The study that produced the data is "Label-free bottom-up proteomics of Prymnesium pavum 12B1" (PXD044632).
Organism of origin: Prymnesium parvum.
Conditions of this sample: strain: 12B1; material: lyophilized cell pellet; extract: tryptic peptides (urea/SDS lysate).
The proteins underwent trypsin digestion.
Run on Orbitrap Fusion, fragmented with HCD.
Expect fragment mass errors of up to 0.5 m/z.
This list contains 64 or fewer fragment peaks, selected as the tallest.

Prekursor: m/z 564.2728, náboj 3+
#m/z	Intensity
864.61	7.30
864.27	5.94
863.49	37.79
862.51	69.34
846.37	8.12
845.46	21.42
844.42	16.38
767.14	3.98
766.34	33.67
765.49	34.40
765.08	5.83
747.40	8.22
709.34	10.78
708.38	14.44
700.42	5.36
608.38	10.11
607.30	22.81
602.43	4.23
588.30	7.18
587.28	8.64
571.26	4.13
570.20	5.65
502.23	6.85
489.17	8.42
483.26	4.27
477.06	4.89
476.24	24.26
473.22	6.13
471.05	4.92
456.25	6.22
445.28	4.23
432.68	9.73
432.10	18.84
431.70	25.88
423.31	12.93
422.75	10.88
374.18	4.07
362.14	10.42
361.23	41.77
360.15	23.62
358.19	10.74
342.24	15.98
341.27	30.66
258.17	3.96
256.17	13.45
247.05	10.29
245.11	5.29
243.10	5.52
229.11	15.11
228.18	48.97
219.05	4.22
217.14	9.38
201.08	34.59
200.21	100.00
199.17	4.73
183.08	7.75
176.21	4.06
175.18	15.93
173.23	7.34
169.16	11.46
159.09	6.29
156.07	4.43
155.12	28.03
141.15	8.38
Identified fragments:
m/z 175.18: y1 +R
m/z 361.23: y3 +SV
m/z 476.24: y4 +D
m/z 607.30: y5 +M
m/z 708.38: y6 +T
m/z 765.49: y7 +G
m/z 862.51: y8 +P
m/z 431.70: y8 2+
m/z 228.18: b2 +NI
m/z 341.27: b3 +L
m/z 587.28: b5 +MD
m/z 700.42: b6 +L
m/z 747.40: y7-H2O
m/z 374.18: y7-H2O 2+
m/z 844.42: y8-H2O
m/z 845.46: y8-NH3
m/z 422.75: y8-H2O 2+
m/z 483.26: b9-H2O 2+
m/z 200.21: a2
m/z 362.14: y3 iso1
m/z 477.06: y4 iso1
m/z 846.37: y8-NH3 iso1
m/z 863.49: y8 iso1
Assignment: NILMDLEPGTMDSVR - 0.99
Molecular formula: C70H119N19O25S2
Calculated monoisotopic mass: 1689.8066 Da
Intensity explained: 58%
Cleavages seen: 11 of 14
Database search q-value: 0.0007
Residues the ladder does not order: N1-I2, M4-D5, S13-V14